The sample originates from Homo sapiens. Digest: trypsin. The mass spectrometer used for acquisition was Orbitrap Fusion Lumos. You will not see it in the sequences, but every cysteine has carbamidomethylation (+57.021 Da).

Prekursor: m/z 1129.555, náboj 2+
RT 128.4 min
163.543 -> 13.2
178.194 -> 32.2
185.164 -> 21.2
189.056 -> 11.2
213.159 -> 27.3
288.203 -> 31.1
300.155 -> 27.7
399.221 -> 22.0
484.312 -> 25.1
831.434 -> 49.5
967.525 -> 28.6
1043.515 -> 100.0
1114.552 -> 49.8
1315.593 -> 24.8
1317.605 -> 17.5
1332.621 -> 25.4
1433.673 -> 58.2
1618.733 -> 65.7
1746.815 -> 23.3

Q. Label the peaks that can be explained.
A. y2 +LR = 288.203, y6 = 831.434, y8 +PD = 1043.515, y9 +A = 1114.552, y10 +W(+31.99) = 1332.621, y11 +T = 1433.673, y14 +QGQ = 1746.815, b2 +LV = 213.159, b4 +EG = 399.221, y10-NH3 = 1315.593, a2 = 185.164, int EGL = 300.155

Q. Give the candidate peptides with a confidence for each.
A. LVEGLQGQTW(+31.99)APDWVEELR [0.90]

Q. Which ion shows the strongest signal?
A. The peak at m/z 1043.515 comes from y8, that is, the last 8 residues (PDWVEELR), charge 1+.

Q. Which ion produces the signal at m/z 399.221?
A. The signal at m/z 399.221 is annotated b4: the first 4 residues (LVEG), charge 1+.

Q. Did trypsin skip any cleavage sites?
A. It has none.